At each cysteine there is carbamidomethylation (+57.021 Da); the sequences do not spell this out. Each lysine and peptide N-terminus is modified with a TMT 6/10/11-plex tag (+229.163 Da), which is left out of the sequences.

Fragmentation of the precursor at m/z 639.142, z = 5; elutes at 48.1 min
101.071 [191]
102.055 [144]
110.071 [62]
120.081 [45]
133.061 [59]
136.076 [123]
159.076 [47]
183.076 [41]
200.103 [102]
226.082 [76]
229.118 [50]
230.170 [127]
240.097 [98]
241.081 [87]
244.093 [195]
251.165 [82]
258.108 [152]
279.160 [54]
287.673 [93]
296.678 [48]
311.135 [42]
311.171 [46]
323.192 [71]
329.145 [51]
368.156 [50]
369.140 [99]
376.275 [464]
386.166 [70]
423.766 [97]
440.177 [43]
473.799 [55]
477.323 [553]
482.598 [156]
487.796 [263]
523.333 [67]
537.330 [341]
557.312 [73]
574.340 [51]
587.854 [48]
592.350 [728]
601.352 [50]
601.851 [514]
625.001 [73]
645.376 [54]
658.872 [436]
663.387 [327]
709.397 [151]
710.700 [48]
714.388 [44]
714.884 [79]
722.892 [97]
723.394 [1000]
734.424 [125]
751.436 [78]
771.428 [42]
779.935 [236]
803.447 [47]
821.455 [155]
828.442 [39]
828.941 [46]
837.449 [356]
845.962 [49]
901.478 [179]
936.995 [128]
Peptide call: KMQQVENELDQAQEQLSAAN[+0.9840]TK
Confidence: near certain, 99%
Not ruled out: n/a
Modifications: deamidation on N20
Stretches of unproven order: K1-Q3, Q13-L16
Peak annotations: {"376.275": "y1", "477.323": "y2", "592.350": "y3", "296.678": "y3++", "663.387": "y4", "734.424": "y5", "821.455": "y6", "423.766": "b3++", "487.796": "b4++", "537.330": "b5++", "601.851": "b6++", "658.872": "b7++", "723.394": "b8++", "779.935": "b9++", "837.449": "b10++", "901.478": "b11++", "936.995": "b12++", "574.340": "y3-H2O", "287.673": "y3-H2O++", "645.376": "y4-H2O", "323.192": "y4-H2O++", "803.447": "y6-H2O", "714.388": "b8-H2O++", "714.884": "b8-NH3++", "771.428": "b9-NH3++", "828.442": "b10-H2O++", "828.941": "b10-NH3++", "159.076": "int. SA", "200.103": "int. QA", "226.082": "int. EN-H2O", "229.118": "int. VE", "240.097": "int. QE-H2O", "244.093": "int. EN", "258.108": "int. QE", "311.135": "int. AQE-H2O", "329.145": "int. AQE", "368.156": "int. QEQ-H2O", "386.166": "int. QEQ", "101.071": "imm. Q", "102.055": "imm. E", "230.170": "cleaved tag"}

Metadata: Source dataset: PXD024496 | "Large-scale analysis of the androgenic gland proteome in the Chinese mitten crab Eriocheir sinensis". The origin of the sample is Eriocheir sinensis. Digestion was done with trypsin. Spectra from Q Exactive HF, fragmentation method HCD.